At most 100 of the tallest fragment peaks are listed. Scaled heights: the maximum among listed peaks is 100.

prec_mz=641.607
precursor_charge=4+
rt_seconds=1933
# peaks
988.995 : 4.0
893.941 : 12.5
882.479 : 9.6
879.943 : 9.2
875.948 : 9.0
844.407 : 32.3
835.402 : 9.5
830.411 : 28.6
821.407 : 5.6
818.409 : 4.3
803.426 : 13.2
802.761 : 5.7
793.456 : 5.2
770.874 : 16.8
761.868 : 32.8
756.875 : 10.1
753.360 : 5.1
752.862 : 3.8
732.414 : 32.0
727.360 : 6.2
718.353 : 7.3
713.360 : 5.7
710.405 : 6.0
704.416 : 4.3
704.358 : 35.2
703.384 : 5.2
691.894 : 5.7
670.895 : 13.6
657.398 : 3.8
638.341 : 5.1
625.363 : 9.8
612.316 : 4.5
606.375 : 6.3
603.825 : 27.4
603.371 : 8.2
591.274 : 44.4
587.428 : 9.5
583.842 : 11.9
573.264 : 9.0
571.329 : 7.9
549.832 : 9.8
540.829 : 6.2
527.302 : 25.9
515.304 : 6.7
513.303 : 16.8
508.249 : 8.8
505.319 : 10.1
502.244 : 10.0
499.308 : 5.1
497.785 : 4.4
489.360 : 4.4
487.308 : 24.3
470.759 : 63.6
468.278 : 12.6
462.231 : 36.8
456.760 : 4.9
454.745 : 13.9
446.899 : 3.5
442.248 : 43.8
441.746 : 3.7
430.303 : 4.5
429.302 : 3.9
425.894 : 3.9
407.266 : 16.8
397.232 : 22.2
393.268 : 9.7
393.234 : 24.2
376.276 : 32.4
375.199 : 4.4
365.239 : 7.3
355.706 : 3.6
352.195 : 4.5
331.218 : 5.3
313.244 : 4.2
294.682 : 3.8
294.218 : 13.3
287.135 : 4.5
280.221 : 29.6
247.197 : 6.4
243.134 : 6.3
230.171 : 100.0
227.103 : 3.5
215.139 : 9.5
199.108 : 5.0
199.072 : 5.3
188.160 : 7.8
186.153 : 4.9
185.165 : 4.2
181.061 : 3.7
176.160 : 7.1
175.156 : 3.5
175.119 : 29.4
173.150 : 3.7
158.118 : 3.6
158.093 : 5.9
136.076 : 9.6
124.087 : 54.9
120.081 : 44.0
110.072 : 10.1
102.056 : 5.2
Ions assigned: 230.171 is whole tag, 175.119 is y1, 397.232 is y4++, 407.266 is b3++, 454.745 is y5++, 670.895 is b8++, 294.218 is b1++, 549.832 is b6++, 587.428 is b1, 875.948 is y13++, 606.375 is b7++, 540.829 is b6-H2O++, 158.093 is y1-NH3, 793.456 is y4, 102.056 is imm(E), 499.308 is b5++, 612.316 is y8++, 818.409 is y12-H2O++, 988.995 is y15++
Match: [TMT6plex]-K[TMT6plex]PEPSTLEISDDK[TMT6plex]C[Carbamidomethyl]TR
Confidence: fairly high, 90%
Could also be: n/a
Mods: a TMT 6/10/11-plex tag on the N-terminus, a TMT 6/10/11-plex tag on K1, a TMT 6/10/11-plex tag on K13 and carbamidomethylation on C14
Calculated monoisotopic mass: 2562.3932 Da
Share of listed intensity explained: 21%
Backbone bonds with an ion: 9 of 15
Taxon: Mus musculus
Observed mass: 2562.399 Da

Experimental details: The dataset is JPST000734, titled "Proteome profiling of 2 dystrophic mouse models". The sample was taken from Mus musculus. Recorded for this sample: strain: C57BL/6 background; material: tibialis anterior muscle; health: mixed: healthy and Duchenne muscular dystrophy models; time: 16 weeks of age; multiplexed genotypes: wild type, mdx, mdx52 (3 mice each); fraction: IEF fraction 71. For digestion, trypsin was used. The spectra come from Q Exactive, and fragmentation was by HCD.